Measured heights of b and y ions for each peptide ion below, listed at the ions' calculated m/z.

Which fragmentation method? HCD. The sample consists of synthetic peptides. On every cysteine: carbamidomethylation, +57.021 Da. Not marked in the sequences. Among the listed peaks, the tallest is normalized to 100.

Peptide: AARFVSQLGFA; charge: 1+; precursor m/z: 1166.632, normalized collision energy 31
299.18 35 b3
446.25 17 b4
545.32 14 b5
632.35 22 b6
760.41 17 b7
930.52 15 b9
1095.59 100 y10

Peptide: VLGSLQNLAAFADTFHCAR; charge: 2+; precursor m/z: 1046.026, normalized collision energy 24
175.12 21 y1
246.16 13 y2
406.19 20 y3
543.25 30 y4
598.36 13 b6
690.31 10 y5
712.40 18 b7
747.35 15 y13^2
791.36 31 y6
811.38 11 y14^2
825.48 27 b8
896.52 15 b9
906.39 24 y7
911.44 17 y16^2
939.95 41 y17^2
967.56 21 b10
977.43 40 y8
996.49 13 y18^2
1114.63 12 b11
1124.49 66 y9
1195.53 89 y10
1266.57 100 y11
1300.69 16 b13
1379.65 23 y12
1493.70 35 y13
1621.75 18 y14

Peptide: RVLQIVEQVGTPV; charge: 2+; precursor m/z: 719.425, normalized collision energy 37
215.14 100 y2
316.19 2 y3
355.24 4 b6^2
369.26 2 b3
419.76 2 b7^2
497.32 6 b4
610.40 11 b5
709.47 10 b6
838.51 12 b7
966.57 12 b8
1065.64 3 b9
1122.66 5 b10
1223.71 8 b11

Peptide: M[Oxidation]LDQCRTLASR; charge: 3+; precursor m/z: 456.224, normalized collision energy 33
175.12 14 y1
261.13 4 b2
262.15 6 y2
333.19 22 y3
352.21 7 y6^2
376.15 3 b3
432.23 16 y7^2
446.27 7 y4
496.26 74 y8^2
547.32 11 y5
553.77 100 y9^2
610.31 37 y10^2

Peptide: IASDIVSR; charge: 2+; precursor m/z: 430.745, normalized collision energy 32
175.12 10 y1
185.13 23 b2
262.15 7 y2
361.22 15 y3
387.19 3 b4
474.30 43 y4
589.33 13 y5
676.36 100 y6
747.40 76 y7

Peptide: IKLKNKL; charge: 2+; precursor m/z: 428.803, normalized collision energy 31
132.10 4 y1
242.19 39 b2
260.20 15 y2
355.27 8 b3
363.26 7 b6^2
372.26 75 y6^2
374.24 38 y3
483.37 5 b4
502.33 39 y4
597.41 5 b5
615.42 100 y5
725.50 8 b6
743.51 58 y6

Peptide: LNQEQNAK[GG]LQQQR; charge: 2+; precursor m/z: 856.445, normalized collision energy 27
175.12 20 y1
228.13 12 b2
303.18 26 y2
356.19 23 b3
431.24 53 y3
485.24 27 b4
559.29 78 y4
613.29 13 b5
672.38 100 y5
727.34 7 b6
742.88 36 y11^2
798.37 16 b7
799.90 43 y12^2
914.52 60 y6
985.55 55 y7
1040.51 34 b8
1099.60 74 y8
1153.60 23 b9
1227.66 56 y9
1281.65 13 b10
1356.70 34 y10
1537.77 9 b12

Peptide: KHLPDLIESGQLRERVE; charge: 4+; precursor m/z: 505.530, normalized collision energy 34
148.06 2 y1
266.16 3 b2
273.17 2 b7^3
296.17 7 b5^2
352.71 8 b6^2
379.25 8 b3
401.23 2 y6^2
403.23 2 y3
409.25 2 b7^2
493.77 6 y8^2
532.27 1 y4
537.29 37 y9^2
547.62 1 y14^3
591.32 9 b5
601.81 100 y10^2
658.35 25 y11^2
704.41 15 b6
714.89 6 y12^2
772.41 3 y13^2

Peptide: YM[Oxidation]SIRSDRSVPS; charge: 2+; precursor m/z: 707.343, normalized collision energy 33
203.10 100 y2
302.17 2 y3
311.11 6 b2
398.14 3 b3
452.24 2 y8^2
508.78 12 y9^2
513.25 9 b8^2
545.30 34 y5
552.29 13 y10^2
556.76 18 b9^2
606.30 16 b10^2
625.81 2 y11^2
654.82 8 b11^2
660.33 17 y6
667.32 15 b5
747.36 13 y7
869.38 10 b7
1103.58 5 y10

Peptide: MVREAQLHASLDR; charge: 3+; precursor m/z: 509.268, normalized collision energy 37
175.12 39 y1
231.12 2 b2
290.15 3 y2
294.15 1 b5^2
349.68 22 y6^2
358.18 4 b6^2
387.22 4 b3
403.23 5 y3
406.22 3 y7^2
483.25 10 b8^2
490.26 41 y4
516.26 5 b4
518.77 3 b9^2
561.30 100 y5
587.30 15 b5
648.34 2 y11^2
676.34 2 b12^2
697.88 2 y12^2
698.36 36 y6
715.36 64 b6
811.44 8 y7
828.44 48 b7